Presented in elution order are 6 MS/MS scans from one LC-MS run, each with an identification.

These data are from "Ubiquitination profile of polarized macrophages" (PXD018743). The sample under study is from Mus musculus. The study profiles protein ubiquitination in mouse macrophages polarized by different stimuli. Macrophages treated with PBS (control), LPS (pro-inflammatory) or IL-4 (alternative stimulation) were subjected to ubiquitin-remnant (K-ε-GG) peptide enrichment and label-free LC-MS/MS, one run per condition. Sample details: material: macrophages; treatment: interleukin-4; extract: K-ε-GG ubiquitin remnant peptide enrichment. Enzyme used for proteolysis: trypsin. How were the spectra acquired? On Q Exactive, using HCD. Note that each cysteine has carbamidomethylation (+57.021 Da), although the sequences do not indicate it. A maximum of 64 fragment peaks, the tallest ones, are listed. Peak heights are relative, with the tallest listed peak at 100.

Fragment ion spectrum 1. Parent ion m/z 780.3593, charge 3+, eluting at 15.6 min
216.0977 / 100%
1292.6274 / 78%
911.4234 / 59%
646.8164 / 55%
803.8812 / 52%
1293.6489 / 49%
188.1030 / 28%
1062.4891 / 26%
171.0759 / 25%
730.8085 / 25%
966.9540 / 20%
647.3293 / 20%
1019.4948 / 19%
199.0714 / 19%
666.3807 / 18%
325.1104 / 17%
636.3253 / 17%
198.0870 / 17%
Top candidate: NTSSQSQGDAAPESTK(gg)HQHSK
Assignment confidence: good, 90%
Peak labels: {"a2+": 188.1030, "b2-H2O+": 198.0870, "b2-NH3+": 199.0714, "b2+": 216.0977, "y5+": 636.3253, "y10++": 646.8164, "y14++": 803.8812, "y16++": 911.4234, "y17-NH3++": 966.9540, "y19++": 1062.4891, "y10+": 1292.6274}

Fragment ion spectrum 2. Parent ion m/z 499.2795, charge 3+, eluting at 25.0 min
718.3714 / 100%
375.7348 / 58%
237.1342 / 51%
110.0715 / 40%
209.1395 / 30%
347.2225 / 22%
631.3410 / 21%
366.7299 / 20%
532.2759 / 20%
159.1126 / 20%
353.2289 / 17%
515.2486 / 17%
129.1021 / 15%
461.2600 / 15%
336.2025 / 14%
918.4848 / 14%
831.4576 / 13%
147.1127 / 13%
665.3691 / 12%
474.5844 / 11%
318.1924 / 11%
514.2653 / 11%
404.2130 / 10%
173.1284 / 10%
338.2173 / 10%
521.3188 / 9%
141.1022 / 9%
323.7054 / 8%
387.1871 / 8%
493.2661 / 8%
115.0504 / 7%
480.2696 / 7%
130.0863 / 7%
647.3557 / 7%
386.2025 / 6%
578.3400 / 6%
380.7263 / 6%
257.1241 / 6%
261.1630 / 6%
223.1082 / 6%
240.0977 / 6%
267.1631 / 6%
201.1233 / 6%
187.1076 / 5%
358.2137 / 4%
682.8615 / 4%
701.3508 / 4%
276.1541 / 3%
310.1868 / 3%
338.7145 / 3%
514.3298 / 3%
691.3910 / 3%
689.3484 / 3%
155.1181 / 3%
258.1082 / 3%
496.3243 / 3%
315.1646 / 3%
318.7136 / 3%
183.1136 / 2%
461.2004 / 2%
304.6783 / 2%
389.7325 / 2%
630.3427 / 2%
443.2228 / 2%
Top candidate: HVVK(gg)SISVQQEK
Assignment confidence: firm, 99%
Peak labels: {"imm(H)": 110.0715, "y1-H2O+": 129.1021, "y1-NH3+": 130.0863, "y1+": 147.1127, "int. SV-CO": 159.1126, "int. SI-CO": 173.1284, "int. SI-H2O": 183.1136, "int. SV": 187.1076, "int. SI": 201.1233, "a2+": 209.1395, "b2+": 237.1342, "int. QE-H2O": 240.0977, "int. QQ": 257.1241, "int. QE": 258.1082, "y2+": 276.1541, "int. SVQ": 315.1646, "b3-H2O+": 318.1924, "b3+": 336.2025, "b6-H2O++": 380.7263, "y3-H2O+": 386.2025, "y3-NH3+": 387.1871, "b6++": 389.7325, "y3+": 404.2130, "int. SVQQ": 443.2228, "y4-H2O+": 514.2653, "y4-NH3+": 515.2486, "y4+": 532.2759, "b4+": 578.3400, "y10++": 630.3427, "y5+": 631.3410, "b5-H2O+": 647.3557, "b5+": 665.3691, "y6-NH3+": 701.3508, "y6+": 718.3714, "y7+": 831.4576, "y8+": 918.4848}

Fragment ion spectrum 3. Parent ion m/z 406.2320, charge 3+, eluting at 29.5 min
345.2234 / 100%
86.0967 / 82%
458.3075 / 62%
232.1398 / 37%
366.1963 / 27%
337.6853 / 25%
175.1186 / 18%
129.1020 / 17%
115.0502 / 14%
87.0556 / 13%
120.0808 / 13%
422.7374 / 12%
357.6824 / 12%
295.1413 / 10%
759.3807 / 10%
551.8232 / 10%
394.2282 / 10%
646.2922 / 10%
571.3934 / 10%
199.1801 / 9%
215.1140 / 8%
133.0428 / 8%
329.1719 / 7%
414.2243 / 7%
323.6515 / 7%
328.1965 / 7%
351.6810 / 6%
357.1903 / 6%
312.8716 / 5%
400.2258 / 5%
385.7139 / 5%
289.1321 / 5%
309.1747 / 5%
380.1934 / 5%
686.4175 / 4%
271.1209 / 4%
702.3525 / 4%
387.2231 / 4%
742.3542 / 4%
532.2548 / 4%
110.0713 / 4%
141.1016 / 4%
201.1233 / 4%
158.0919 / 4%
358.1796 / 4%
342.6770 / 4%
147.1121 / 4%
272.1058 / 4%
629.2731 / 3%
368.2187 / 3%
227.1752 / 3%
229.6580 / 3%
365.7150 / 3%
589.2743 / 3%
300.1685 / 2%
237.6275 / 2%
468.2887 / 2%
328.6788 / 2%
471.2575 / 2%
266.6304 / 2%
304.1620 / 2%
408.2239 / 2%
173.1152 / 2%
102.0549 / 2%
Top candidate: CKK(gg)DILIGR
Assignment confidence: firm, 98%
Peak labels: {"imm(L/I)": 86.0967, "a1+": 133.0428, "y1-NH3+": 158.0919, "y3++": 173.1152, "y1+": 175.1186, "int. IL-CO": 199.1801, "y2-NH3+": 215.1140, "int. IL": 227.1752, "y4++": 229.6580, "y2+": 232.1398, "b2-H2O+": 271.1209, "b2-NH3+": 272.1058, "b2+": 289.1321, "b4++": 323.6515, "y3-NH3+": 328.1965, "y3+": 345.2234, "b5++": 380.1934, "precursor-H2O+++": 400.2258, "y4+": 458.3075, "int. K(gg)DI": 471.2575, "y5+": 571.3934, "b4-NH3+": 629.2731, "b4+": 646.2922, "y6+": 686.4175, "b5-NH3+": 742.3542, "b5+": 759.3807}

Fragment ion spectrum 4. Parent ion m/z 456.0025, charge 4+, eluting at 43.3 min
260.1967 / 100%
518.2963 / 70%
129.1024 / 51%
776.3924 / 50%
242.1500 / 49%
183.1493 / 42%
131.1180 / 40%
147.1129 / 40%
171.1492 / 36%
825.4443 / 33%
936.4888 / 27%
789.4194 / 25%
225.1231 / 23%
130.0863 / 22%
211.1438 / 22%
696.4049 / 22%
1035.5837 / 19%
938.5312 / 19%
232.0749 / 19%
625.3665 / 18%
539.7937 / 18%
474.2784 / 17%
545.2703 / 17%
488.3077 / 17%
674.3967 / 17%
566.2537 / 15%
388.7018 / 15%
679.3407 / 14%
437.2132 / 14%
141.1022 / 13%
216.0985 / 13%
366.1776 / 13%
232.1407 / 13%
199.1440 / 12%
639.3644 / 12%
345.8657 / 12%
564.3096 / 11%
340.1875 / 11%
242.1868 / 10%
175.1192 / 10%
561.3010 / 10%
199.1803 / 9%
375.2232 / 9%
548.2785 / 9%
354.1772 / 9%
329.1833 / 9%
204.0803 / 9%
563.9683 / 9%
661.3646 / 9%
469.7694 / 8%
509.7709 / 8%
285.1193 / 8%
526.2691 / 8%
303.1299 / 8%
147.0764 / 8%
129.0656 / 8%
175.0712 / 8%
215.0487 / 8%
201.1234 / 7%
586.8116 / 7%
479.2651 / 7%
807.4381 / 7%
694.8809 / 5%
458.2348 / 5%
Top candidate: LQSSQK(gg)PLEAHLDLK
Assignment confidence: firm, 99%
Peak labels: {"y1-H2O+": 129.1024, "y1-NH3+": 130.0863, "int. SS-CO": 147.0764, "y1+": 147.1129, "int. SS": 175.0712, "int. PL-CO": 183.1493, "int. PL": 211.1438, "int. QS": 216.0985, "b2-NH3+": 225.1231, "b2+": 242.1500, "y2-H2O+": 242.1868, "y2+": 260.1967, "int. QSS-H2O": 285.1193, "int. QSS": 303.1299, "b3+": 329.1833, "int. PLE": 340.1875, "y9+++": 345.8657, "int. HLD": 366.1776, "y3+": 375.2232, "int. AHLD": 437.2132, "int. SQK(gg)": 458.2348, "y8++": 469.7694, "int. HLDL": 479.2651, "y4+": 488.3077, "y9++": 518.2963, "int. SSQK(gg)": 545.2703, "y5+": 625.3665, "y10++": 639.3644, "int. PLEAHL": 661.3646, "y11-NH3++": 694.8809, "y6+": 696.4049, "y7-H2O+": 807.4381, "y7+": 825.4443, "y8+": 938.5312, "y9+": 1035.5837}

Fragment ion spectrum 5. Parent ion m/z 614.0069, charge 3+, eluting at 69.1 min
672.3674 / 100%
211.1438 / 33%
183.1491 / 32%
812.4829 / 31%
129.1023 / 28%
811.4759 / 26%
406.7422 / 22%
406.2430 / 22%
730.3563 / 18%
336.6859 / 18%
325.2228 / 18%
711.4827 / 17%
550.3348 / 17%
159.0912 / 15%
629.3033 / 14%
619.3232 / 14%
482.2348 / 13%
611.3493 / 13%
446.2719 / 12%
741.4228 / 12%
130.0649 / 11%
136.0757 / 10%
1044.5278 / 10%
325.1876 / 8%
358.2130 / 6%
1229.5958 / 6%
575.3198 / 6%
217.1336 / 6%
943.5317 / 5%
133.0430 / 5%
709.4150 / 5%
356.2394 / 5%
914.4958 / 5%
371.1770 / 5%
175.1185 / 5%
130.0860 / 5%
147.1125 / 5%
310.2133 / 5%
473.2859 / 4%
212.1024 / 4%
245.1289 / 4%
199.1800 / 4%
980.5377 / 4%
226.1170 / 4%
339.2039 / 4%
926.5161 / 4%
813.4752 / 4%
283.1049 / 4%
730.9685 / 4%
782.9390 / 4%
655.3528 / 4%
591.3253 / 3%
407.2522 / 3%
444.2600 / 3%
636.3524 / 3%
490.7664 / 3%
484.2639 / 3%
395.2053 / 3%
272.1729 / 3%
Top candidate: FPNLFPPLK(gg)PETVAR
Assignment confidence: firm, 99%
Peak labels: {"y1+": 175.1185, "a2+": 217.1336, "b2+": 245.1289, "int. PNL": 325.1876, "y6++": 336.6859, "int. LFP": 358.2130, "y4+": 446.2719, "int. PPLK(gg)": 550.3348, "y5+": 575.3198, "a5+": 591.3253, "y10++": 611.3493, "b5+": 619.3232, "y6-NH3+": 655.3528, "y6+": 672.3674, "y12++": 741.4228, "y7+": 914.4958, "b8+": 926.5161}

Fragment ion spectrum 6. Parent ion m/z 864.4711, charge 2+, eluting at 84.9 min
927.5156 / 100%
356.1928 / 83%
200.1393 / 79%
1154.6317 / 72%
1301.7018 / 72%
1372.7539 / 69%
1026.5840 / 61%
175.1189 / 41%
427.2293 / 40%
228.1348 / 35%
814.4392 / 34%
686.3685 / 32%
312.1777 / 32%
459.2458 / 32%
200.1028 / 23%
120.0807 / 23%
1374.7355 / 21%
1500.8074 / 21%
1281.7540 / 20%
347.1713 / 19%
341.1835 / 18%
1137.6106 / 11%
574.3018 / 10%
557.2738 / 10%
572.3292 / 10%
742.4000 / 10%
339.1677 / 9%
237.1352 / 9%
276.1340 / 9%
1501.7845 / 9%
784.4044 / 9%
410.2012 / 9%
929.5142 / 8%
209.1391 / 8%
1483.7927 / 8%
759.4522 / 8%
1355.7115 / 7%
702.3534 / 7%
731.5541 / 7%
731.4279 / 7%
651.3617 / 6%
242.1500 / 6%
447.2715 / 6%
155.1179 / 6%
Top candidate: NLQAFQVLQNLFHR
Assignment confidence: firm, 99%
Peak labels: {"imm(F)": 120.0807, "y1+": 175.1189, "int. QA": 200.1028, "a2+": 200.1393, "b2+": 228.1348, "int. LQ": 242.1500, "int. FQ": 276.1340, "y2+": 312.1777, "b3-NH3+": 339.1677, "int. QAF": 347.1713, "b3+": 356.1928, "b4-NH3+": 410.2012, "b4+": 427.2293, "y3+": 459.2458, "b5-NH3+": 557.2738, "y4+": 572.3292, "b5+": 574.3018, "y10++": 651.3617, "y5+": 686.3685, "b6+": 702.3534, "y12-NH3++": 742.4000, "b7-NH3+": 784.4044, "y6+": 814.4392, "y7+": 927.5156, "y8+": 1026.5840, "y9-NH3+": 1137.6106, "y9+": 1154.6317, "y10+": 1301.7018, "y11-NH3+": 1355.7115, "y11+": 1372.7539, "y12-NH3+": 1483.7927, "y12+": 1500.8074}